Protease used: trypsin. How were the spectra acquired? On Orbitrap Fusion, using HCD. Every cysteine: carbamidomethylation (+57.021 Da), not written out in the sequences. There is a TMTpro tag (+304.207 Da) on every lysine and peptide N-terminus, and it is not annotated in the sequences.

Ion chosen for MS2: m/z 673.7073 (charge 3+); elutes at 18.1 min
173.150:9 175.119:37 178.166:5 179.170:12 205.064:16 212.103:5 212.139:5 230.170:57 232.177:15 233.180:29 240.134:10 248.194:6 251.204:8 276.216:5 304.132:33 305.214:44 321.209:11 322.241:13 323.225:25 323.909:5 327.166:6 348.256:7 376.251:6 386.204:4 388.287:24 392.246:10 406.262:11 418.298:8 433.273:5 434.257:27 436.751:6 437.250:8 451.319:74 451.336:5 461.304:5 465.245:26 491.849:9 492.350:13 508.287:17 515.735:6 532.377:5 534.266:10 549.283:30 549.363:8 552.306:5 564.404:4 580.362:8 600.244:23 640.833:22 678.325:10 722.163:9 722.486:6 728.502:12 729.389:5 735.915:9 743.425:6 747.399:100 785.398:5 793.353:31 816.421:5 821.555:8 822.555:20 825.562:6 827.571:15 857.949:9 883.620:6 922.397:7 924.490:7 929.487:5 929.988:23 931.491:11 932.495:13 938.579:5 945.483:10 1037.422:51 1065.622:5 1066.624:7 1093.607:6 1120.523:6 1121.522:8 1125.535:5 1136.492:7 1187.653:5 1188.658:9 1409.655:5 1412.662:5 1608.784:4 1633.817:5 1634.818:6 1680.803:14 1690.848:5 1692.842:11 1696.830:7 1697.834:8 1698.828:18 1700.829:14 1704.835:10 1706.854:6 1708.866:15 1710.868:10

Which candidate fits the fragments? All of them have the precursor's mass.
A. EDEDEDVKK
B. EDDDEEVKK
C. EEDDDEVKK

Choice A, EDEDEDVKK. Matched b and y ions stand at 12 for A, 8 for B and 8 for C.

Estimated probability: 99%
Fragment ions: 451.319 y1, 1037.422 b6, 305.214 intact tag, 793.353 b4, 549.283 b2, 434.257 b1, 406.262 a1, 678.325 b3, 735.915 y7++, 491.849 y3++, 549.363 y4++, 922.397 b5, 1136.492 b7, 883.620 y2